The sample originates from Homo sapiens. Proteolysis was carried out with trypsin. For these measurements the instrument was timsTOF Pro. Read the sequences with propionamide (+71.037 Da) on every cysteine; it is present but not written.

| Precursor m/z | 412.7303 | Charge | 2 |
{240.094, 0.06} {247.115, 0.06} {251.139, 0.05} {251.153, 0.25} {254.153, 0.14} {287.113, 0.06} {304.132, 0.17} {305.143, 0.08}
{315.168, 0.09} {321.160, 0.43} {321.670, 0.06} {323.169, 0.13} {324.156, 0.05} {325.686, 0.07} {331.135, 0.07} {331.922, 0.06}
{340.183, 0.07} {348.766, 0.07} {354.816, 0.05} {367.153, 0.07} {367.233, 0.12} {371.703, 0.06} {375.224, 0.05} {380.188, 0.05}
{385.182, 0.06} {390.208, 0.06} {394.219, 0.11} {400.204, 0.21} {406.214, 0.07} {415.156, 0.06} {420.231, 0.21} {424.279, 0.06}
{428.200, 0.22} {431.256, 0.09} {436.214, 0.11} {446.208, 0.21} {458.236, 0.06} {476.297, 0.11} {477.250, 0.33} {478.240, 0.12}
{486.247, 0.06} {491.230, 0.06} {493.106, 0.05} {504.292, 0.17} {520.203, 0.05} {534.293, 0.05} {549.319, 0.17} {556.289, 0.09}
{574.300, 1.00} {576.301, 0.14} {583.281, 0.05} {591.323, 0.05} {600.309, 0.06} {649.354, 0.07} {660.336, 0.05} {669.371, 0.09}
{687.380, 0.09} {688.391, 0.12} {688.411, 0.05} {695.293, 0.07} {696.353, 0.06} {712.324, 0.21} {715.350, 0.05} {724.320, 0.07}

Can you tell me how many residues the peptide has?
Length: 7 residues.

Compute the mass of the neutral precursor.
823.446 Da, obtained as 2 × (m/z − 1.00728).

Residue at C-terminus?
Lysine, i.e. K.

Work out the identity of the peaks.
y(2) +CK 321.160
y(3) +V 420.231
y(4) +G 477.250
y(5) +P 574.300
y(6) +L 687.380
b(2) +HL 251.153
b(5) +PGV 504.292
y(2)-NH3 304.132
b(6)-H2O 660.336
a(5) 476.297
PGV internal 254.153
LPGV internal 367.233
PGVC internal 428.200

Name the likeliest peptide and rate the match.
HLPGVCK
Match confidence: 0.99

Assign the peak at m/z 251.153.
The ion observed at m/z 251.153 is b(2). It represents the first 2 residues (HL), charge 1+.